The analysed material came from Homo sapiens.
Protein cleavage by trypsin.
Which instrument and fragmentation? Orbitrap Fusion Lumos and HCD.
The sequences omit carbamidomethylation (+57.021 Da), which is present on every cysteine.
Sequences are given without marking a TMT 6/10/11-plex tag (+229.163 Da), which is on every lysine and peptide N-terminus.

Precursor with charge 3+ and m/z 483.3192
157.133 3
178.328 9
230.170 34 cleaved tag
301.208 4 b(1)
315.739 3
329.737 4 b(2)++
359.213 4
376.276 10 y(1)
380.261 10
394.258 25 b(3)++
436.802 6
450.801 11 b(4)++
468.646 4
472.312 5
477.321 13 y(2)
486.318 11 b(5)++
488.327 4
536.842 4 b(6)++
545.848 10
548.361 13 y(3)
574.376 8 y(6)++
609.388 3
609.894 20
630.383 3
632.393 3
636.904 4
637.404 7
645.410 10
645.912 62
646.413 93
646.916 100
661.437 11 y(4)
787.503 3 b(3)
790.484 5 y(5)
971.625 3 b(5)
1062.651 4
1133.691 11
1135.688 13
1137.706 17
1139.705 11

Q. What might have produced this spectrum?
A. AKELATK
Assignment confidence: near certain
Lower-ranked matches: nothing close

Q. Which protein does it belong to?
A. Large ribosomal subunit protein eL8 (RPL7A, P62424), residues 258 to 264.